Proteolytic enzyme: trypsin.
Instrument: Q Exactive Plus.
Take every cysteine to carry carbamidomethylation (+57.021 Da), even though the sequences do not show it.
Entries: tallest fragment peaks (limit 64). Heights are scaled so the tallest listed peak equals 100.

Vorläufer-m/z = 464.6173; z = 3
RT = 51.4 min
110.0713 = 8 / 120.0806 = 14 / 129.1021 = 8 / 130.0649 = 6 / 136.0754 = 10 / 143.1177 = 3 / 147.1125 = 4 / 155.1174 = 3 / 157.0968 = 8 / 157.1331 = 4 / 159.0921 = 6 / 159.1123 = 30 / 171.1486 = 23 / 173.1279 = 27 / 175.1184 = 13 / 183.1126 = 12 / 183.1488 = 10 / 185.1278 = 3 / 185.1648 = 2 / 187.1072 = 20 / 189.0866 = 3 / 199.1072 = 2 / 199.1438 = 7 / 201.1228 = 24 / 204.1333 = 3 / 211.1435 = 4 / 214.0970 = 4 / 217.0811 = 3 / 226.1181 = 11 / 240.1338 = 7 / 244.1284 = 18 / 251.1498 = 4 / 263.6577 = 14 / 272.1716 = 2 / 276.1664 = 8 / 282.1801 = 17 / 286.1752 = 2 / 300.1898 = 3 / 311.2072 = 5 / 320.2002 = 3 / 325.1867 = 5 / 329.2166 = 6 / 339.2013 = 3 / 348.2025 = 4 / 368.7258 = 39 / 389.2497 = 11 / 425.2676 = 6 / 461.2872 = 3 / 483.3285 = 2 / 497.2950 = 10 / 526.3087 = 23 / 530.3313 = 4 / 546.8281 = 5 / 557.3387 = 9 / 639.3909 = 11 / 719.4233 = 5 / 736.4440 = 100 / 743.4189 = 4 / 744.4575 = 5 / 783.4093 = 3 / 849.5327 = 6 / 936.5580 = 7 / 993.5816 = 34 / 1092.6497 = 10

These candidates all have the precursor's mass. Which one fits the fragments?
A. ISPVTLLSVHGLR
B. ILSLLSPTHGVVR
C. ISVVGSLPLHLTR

Selected: C, ISVVGSLPLHLTR. b and y ions that find a matching peak: 2 for A, 1 for B and 18 for C.

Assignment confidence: very strong
Ion assignments:
* 110.0713 = immonium H
* 129.1021 = internal-VG-CO
* 157.0968 = internal-VG
* 159.1123 = internal-SV-CO
* 171.1486 = internal-VV-CO
* 173.1279 = a(2)
* 175.1184 = y(1)
* 183.1126 = b(2)-H2O
* 183.1488 = internal-LP-CO
* 187.1072 = internal-SV
* 199.1438 = internal-VV
* 201.1228 = b(2)
* 211.1435 = internal-LP
* 226.1181 = internal-VGS-H2O
* 244.1284 = internal-VGS
* 251.1498 = internal-LH
* 263.6577 = y(4)++
* 276.1664 = y(2)
* 282.1801 = b(3)-H2O
* 286.1752 = internal-SVV
* 300.1898 = b(3)
* 320.2002 = y(5)++
* 348.2025 = internal-PLH
* 368.7258 = y(6)++
* 389.2497 = y(3)
* 425.2676 = y(7)++
* 461.2872 = internal-LPLH
* 497.2950 = y(9)++
* 526.3087 = y(4)
* 546.8281 = y(10)++
* 639.3909 = y(5)
* 719.4233 = y(6)-NH3
* 736.4440 = y(6)
* 849.5327 = y(7)
* 936.5580 = y(8)
* 993.5816 = y(9)
* 1092.6497 = y(10)